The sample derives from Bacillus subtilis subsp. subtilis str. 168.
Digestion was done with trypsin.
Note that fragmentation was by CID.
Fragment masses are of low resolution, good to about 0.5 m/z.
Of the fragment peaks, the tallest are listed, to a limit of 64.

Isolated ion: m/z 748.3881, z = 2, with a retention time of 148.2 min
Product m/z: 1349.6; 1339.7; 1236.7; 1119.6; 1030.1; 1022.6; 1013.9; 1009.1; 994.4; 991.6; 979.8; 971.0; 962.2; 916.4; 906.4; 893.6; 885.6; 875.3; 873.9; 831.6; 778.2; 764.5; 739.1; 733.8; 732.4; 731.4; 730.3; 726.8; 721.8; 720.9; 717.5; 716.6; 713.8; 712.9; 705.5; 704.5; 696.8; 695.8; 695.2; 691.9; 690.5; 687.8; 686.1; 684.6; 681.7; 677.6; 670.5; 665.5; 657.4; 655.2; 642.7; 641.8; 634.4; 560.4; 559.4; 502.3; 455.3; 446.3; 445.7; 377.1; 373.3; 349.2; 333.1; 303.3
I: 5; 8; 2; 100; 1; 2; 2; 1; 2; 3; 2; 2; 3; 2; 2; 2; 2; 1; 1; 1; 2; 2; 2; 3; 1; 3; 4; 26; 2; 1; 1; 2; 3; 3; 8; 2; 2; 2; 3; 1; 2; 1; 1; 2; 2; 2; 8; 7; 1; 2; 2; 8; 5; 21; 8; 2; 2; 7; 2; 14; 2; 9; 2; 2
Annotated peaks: y3 +LLK 373.3; y4 +E 502.3; y5 +Y 665.5; y6 +V 764.5; y9 +PEE 1119.6; y9++ 560.4; y10++ +Y 641.8; y11 +G 1339.7; y11++ 670.5; b3 +(carb)-LGY 377.1; b11 1349.6; a3 349.2; a4 446.3
Possible identities:
1. (carb)-LGYPEEVYELLK - 0.90
Formula: C70H106N14O22 | Calculated mass: 1494.7606 Da | Precursor mass error: +0.7 ppm | Explained intensity: 58% | Backbone bonds with an ion: 8 of 11 | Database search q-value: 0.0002 | Source protein: Cryptic catabolic NAD-specific glutamate dehydrogenase GudB (gudB, P50735) | Location: 32-43 | Measured neutral mass: 1494.762 Da | Residues whose order the peaks leave open: P4-E6